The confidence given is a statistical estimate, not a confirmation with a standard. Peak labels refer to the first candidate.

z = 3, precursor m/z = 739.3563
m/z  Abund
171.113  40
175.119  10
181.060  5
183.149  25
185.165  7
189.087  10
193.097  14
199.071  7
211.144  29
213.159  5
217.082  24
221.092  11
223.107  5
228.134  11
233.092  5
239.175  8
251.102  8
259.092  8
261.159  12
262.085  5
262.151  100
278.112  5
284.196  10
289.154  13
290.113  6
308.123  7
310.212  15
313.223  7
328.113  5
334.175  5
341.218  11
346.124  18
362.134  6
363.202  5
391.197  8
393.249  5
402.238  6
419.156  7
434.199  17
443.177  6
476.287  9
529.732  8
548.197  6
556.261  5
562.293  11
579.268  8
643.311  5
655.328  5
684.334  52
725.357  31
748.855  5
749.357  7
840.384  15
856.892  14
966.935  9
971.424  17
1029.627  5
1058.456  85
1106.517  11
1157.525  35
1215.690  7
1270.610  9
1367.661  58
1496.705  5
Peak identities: b2 at 171.113, y1 at 175.119, y2 at 262.151, b3 at 284.196, a4 at 313.223, int(TED-H2O) at 328.113, int(LGY) at 334.175, b4 at 341.218, int(TED) at 346.124, y4 at 434.199
Peptide call: GILGYTEDEVVSSD[Carbamidomethyl]FIGDSR 0.10; GILGYTEDE[Carbamidomethyl]VVSSDFIGDSR 0.10; GILGYTE[Carbamidomethyl]DEVVSSDFIGDSR 0.10; GILGYTED[Carbamidomethyl]EVVSSDFIGDSR 0.10
Same sequence; the site is what is uncertain.
Precursor neutral mass: 2215.047 Da

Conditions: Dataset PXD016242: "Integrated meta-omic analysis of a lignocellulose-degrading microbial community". Recorded for this sample: organism: SEM1b microbial consortium (Ruminiclostridium thermocellum, Coprothermobacter proteolyticus, Methanothermobacter thermautotrophicus and others); material: cells from culture; medium: spruce cellulose medium; time: 13 h. Digestion was done with trypsin. The instrument was Q Exactive, and the fragmentation method was HCD.